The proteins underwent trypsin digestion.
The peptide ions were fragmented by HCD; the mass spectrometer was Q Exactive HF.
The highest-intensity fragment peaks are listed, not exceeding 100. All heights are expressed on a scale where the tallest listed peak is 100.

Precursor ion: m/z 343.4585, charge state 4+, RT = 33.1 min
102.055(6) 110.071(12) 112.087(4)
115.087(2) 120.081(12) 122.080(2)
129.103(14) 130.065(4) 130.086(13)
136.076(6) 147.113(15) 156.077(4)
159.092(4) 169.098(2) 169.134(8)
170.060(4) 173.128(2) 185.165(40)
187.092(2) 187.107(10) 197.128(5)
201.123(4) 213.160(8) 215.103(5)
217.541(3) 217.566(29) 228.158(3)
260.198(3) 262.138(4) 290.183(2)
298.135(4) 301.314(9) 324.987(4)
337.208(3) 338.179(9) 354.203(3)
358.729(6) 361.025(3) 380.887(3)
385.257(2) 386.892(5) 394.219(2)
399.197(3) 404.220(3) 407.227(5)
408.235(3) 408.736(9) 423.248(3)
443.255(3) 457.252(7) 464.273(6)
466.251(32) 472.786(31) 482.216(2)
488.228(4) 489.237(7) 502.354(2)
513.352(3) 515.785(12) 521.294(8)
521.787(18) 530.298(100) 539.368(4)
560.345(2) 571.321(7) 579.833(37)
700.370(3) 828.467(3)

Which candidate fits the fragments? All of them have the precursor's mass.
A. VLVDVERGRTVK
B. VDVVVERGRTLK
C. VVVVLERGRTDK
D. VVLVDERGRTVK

The answer is A.

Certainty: very strong, 99%
Annotation: {"Imm-E": 102.055, "Imm-R-17": 112.087, "y1-18": 129.103, "y1-17": 130.086, "y1": 147.113, "int(TV-28)": 173.128, "a2": 185.165, "int(VD-28)": 187.107, "int(TV)": 201.123, "b2": 213.160, "int(VD)": 215.103, "y6(2+)": 358.729, "y10(3+)": 386.892, "y7(2+)": 423.248, "y8-17(2+)": 464.273, "y8(2+)": 472.786, "y9-18(2+)": 521.294, "y9-17(2+)": 521.787, "y9(2+)": 530.298, "y10-17(2+)": 571.321, "y10(2+)": 579.833, "y7-17": 828.467}